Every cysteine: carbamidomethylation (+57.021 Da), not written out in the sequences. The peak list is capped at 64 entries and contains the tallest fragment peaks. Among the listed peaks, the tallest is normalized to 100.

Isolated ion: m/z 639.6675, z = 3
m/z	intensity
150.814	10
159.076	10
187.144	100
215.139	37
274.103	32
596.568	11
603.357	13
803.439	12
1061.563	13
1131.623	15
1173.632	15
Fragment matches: y5 (603.357), y7 +AE (803.439), y10 +AEK (1131.623), b2 +TG (159.076), b3 +D (274.103)
Ranking: {"TGDALAAWAEKAEPLFAR": "90%"}
Modifications: none; Calculated monoisotopic mass: 1915.9792 Da; Mass error: +0.8 ppm; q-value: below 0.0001; Measured neutral mass: 1915.981 Da

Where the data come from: Sample organism: Microbacterium sp. Sample conditions: strain: Viu2A. Proteins were subjected to digestion with trypsin. The measurements were made on Q Exactive HF.